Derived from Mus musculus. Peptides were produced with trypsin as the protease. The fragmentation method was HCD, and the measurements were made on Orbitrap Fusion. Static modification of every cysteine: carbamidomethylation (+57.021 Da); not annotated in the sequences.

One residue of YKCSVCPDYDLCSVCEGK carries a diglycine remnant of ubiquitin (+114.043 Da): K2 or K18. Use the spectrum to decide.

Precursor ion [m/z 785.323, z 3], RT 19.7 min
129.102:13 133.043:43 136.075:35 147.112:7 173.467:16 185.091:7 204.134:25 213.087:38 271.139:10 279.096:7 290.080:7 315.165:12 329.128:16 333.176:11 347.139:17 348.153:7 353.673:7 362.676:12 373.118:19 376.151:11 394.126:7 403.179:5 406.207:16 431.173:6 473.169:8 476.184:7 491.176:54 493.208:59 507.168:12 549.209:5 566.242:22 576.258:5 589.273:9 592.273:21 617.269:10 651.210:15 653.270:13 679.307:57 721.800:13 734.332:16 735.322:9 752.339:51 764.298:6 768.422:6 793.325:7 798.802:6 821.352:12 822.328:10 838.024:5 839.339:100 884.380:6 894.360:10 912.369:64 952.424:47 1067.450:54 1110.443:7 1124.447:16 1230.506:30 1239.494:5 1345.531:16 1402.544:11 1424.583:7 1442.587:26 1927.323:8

There is a fit between y4 at 493.208, y7 at 839.339 and b6 at 912.369 and K2, and none between y4 at 493.208, y7 at 839.339 and b6 at 912.369 and K18. K2 is the modified position, so the peptide reads YK(gg)CSVCPDYDLCSVCEGK.

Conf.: almost certain, 99%
Fragment assignments: 839.34: y7; 912.37: b6; 493.21: y4; 679.31: y6; 491.18: int(PDYD); 1067.45: y9; 752.34: b5; 952.42: y8; 133.04: C(cam) immonium; 213.09: int(PD); 136.08: Y immonium; 1230.51: y10; 1442.59: y12; 204.13: y2; 566.24: b3; 592.27: y5; 373.12: int(CPD); 347.14: int(CSV); 1124.45: b8; 329.13: int(CSV-H2O); 406.21: b2; 734.33: b5-H2O; 1345.53: y11; 129.10: y1-H2O; 653.27: b4; 721.80: y12++; 315.17: y3-H2O; 507.17: int(CSVC); 333.18: y3; 376.15: int(PDY); 1402.54: b10; 894.36: b6-H2O; 589.27: int(K(gg)CSV); 185.09: int(PD-CO); 1424.58: y12-H2O; 290.08: int(CE); 394.13: int(DYD); 476.18: y4-NH3; 147.11: y1; 279.10: int(DY); 884.38: a6; 549.21: b3-NH3